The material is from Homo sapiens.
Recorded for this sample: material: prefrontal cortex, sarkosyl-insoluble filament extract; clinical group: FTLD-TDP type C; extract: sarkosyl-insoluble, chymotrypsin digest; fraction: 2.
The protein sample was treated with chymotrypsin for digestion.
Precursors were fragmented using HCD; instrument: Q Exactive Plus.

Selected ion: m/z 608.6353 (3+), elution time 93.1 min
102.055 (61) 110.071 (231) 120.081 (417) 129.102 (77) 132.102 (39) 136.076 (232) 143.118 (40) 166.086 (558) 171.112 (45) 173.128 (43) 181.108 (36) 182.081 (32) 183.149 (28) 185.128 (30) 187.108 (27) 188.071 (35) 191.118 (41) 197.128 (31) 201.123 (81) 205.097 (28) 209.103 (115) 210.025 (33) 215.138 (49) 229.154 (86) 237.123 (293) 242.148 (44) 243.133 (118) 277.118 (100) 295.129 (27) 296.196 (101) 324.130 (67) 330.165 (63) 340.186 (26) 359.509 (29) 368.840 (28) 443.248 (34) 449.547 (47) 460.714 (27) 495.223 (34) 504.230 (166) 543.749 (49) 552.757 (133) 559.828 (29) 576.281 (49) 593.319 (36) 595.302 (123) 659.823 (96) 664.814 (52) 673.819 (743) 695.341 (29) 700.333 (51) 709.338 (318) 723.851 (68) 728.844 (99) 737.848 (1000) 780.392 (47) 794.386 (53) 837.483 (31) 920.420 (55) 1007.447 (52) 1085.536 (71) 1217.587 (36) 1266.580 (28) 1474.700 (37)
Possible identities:
- HADLRPDDSPLEAGLAF (confidence 99%)
Formula: C80H122N22O27 | Precursor error: -0.5 ppm | Explained intensity: 74% | Taxon: Homo sapiens | Residues whose order the peaks leave open: H1-A2, L4-R5, P6-D8
Fragment matches:
y1+ 166.086
y2+ 237.123
b2+ 209.103
b3+ 324.130
b5+ 593.319
b8+ 920.420
b8++ 460.714
b9+ 1007.447
b9++ 504.230
b10++ 552.757
b11+ 1217.587
b12++ 673.819
b13++ 709.338
b14+ 1474.700
b14++ 737.848
b15++ 794.386
b9-H2O++ 495.223
b10-H2O++ 543.749
b12-H2O++ 664.814
b13-H2O++ 700.333
b14-H2O++ 728.844
a2+ 181.108
int GL-CO 143.118
int GL 171.112
int LA 185.128
int LE-CO 215.138
int AGL 242.148
int LE 243.133
int PLE 340.186
immonium E 102.055
immonium H 110.071
immonium F 120.081